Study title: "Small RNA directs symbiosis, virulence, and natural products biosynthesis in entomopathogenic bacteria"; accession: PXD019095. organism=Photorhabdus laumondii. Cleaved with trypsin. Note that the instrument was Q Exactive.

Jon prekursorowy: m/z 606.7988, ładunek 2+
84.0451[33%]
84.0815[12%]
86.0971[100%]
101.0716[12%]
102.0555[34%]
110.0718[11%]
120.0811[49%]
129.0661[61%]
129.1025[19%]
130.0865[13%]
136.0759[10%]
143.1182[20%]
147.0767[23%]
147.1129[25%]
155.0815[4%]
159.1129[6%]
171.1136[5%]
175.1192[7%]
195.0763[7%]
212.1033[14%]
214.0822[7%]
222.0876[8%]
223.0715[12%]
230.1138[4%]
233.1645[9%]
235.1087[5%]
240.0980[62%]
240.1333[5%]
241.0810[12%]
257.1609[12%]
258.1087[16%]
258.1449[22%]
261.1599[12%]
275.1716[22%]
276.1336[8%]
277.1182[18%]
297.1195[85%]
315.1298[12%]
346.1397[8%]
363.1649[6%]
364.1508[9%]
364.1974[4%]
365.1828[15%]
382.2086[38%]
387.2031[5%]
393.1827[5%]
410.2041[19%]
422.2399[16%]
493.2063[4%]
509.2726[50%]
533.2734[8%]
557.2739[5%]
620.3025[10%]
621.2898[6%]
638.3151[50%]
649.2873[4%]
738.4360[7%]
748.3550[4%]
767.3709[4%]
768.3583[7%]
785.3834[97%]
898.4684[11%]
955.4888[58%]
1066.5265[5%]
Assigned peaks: 84.0451: Imm-E-H2O; 84.0815: Imm-K-NH3; 86.0971: Imm-L/I; 101.0716: Imm-Q; 102.0555: a1; 120.0811: Imm-F; 129.1025: y1-H2O; 130.0865: y1-NH3; 143.1182: int. GL-CO; 147.1129: y1; 171.1136: int. GL; 230.1138: a2; 233.1645: int. LF-CO; 235.1087: int. SF; 240.0980: b2-H2O; 241.0810: b2-NH3; 257.1609: y2-H2O; 258.1087: b2; 258.1449: y2-NH3; 261.1599: int. LF; 275.1716: y2; 276.1336: int. FQ; 277.1182: int. FE; 297.1195: b3-H2O; 315.1298: b3; 346.1397: int. FES-H2O; 363.1649: int. SFQ; 364.1508: int. FES; 410.2041: b4-H2O; 422.2399: y3; 509.2726: y4; 533.2734: y9-H2O(2+); 557.2739: b5-H2O; 620.3025: y5-H2O; 621.2898: y5-NH3; 638.3151: y5; 767.3709: y6-H2O; 768.3583: y6-NH3; 785.3834: y6; 898.4684: y7; 955.4888: y8
Possible identities:
#1 EQGLFESFQK (0.99)
PTMs: none; Elemental formula: C55H81N13O18; Calculated monoisotopic mass: 1211.5823 Da; Precursor mass error: +0.7 ppm; Intensity explained: 79%; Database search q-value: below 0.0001; Protein's organism: Photorhabdus laumondii; Measured neutral mass: 1211.583 Da